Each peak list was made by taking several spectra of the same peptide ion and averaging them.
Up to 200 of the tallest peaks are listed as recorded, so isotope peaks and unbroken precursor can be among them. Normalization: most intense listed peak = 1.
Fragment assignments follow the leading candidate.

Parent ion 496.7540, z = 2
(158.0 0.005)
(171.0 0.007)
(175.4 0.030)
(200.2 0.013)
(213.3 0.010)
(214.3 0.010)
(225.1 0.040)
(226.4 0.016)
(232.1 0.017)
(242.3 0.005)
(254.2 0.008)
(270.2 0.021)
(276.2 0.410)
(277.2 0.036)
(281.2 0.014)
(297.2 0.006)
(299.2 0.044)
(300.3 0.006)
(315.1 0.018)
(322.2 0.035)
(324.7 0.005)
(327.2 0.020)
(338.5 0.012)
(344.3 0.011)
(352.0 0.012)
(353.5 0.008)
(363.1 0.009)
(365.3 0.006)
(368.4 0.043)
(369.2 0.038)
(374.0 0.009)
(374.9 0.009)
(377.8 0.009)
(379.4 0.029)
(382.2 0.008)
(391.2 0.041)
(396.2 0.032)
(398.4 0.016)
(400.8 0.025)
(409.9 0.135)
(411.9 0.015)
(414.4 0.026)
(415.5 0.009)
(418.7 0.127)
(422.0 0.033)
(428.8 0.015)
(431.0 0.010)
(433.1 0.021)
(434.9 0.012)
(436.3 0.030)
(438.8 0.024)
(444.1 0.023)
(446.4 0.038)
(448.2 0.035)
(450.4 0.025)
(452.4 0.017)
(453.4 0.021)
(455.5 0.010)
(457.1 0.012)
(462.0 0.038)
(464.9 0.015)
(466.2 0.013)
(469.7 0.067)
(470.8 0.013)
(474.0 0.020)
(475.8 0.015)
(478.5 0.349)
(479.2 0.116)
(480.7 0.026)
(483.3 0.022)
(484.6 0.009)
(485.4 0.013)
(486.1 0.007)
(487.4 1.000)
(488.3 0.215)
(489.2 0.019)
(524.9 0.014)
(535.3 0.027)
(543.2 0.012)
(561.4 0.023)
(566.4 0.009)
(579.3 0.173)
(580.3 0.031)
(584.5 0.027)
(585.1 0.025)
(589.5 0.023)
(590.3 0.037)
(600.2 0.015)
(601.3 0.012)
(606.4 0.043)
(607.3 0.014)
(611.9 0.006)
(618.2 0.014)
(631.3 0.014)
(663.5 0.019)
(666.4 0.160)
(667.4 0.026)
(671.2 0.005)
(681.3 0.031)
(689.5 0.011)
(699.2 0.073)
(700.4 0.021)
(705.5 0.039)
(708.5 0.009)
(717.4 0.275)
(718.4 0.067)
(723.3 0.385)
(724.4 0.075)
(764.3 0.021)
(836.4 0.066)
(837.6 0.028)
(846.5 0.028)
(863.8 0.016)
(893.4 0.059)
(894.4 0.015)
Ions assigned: precursor-H2O^2 487.4, y2 276.2, y7 723.3, b8 717.4, y5 579.3, y6 666.4, y8-H2O^2 409.9, y8^2 418.7, y7+i 724.4, b8+i 718.4, y8 836.4, y9 893.4, a4 299.2, y3 391.2, b5-H2O 396.2, y5+i 580.3, y8+i 837.6, y6+i 667.4, b6-H2O 483.3, b3 270.2, b4 327.2, y9+i 894.4
Top candidate: VGLGSSTDTR
Match probability: 99%
Mods: none | Calculated monoisotopic mass: 991.4934 Da | Source protein: TBC domain-containing protein C215.01 (SPBC215.01, O43048) | Protein positions: 540-549 | Taxon: Schizosaccharomyces pombe | Order not fixed by the main ion series: S6-T7, T9-R10

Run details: This sample is of Schizosaccharomyces pombe origin. Ion dissociation was performed by CID. Fragment tolerance: 0.5 m/z.